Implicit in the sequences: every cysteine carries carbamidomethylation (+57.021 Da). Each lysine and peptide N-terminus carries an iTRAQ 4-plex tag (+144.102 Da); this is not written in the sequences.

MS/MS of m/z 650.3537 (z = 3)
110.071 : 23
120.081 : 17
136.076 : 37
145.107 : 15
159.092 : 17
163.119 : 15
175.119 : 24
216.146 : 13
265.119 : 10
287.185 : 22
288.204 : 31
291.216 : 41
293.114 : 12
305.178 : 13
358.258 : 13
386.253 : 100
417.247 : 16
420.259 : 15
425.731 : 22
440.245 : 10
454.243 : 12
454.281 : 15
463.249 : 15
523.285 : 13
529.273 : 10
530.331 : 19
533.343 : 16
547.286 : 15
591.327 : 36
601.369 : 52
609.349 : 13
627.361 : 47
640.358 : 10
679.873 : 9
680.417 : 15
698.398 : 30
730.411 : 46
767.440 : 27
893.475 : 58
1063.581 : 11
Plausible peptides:
1. AAVPSGASTGIYEALELR (0.99)
PTMs: only the fixed ones
Calculated mass: 1948.0387 Da
Error: +0.3 ppm
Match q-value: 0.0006
Observed mass: 1948.039 Da
Order not fixed by the main ion series: P4-G6, S8-T9, G10-I11
Explained peaks: 175.119 y1 | 288.204 y2 | 417.247 y3 | 530.331 y4 | 601.369 y5 | 730.411 y6 | 893.475 y7 | 1063.581 y9 | 216.146 b1 | 287.185 b2 | 386.253 b3 | 627.361 b6 | 698.398 b7 | 523.285 y9-H2O++ | 609.349 b6-H2O | 358.258 a3 | 265.119 internal YE-CO | 293.114 internal YE | 136.076 Imm-Y

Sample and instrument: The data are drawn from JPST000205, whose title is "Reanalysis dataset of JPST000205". Organism(s): Homo sapiens. The sample: strain: HCT116; material: cells; health: colorectal cancer; itraq mix: metastatic clone (116, 117) vs non-metastatic parent clone (114, 115). Proteins were cut into peptides with trypsin. Recorded on LTQ Orbitrap Velos.